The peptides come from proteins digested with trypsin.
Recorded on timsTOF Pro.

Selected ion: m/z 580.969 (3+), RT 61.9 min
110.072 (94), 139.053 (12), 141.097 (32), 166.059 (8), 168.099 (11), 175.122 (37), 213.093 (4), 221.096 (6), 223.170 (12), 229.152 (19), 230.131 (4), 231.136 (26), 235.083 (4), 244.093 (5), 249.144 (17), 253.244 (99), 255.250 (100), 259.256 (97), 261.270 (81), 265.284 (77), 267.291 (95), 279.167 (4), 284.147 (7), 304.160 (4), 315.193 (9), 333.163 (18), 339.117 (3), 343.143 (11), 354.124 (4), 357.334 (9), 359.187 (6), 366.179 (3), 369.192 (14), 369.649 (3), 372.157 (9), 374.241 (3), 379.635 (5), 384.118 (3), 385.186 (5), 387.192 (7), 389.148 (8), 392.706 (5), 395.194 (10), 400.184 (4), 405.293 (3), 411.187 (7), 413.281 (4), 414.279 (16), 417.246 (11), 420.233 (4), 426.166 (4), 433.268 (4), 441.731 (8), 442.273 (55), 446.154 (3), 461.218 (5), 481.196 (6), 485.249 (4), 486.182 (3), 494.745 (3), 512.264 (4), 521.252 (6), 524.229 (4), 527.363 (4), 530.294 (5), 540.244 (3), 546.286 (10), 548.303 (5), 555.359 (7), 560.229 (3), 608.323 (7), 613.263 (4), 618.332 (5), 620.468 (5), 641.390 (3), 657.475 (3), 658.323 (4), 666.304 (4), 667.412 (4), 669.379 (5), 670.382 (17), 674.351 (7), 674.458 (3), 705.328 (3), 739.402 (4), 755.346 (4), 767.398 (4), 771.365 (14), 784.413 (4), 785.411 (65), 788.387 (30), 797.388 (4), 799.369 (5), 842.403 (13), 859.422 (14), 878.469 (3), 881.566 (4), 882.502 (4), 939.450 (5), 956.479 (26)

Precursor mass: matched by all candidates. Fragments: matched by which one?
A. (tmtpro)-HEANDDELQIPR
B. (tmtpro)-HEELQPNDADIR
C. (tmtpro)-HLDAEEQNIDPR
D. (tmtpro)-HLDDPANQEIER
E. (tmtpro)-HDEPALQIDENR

Select D ((tmtpro)-HLDDPANQEIER). Matching the b and y ions to the spectrum gives 2 for A, 2 for B, 5 for C, 13 for D and 2 for E.

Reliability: secure, 99%
Assigned peaks:
imm H	110.07
b4	785.41
b1	442.27
y1	175.12
y6	788.39
y8	956.48
b3	670.38
a1	414.28
y6-NH3	771.37
y7	859.42
y7-NH3	842.40
y3	417.25
y4	546.29
b5^2	441.73
b2	555.36
y5	674.35
y8-NH3	939.45
a2	527.36
b4-H2O	767.40
y2	304.16
int PANQE	540.24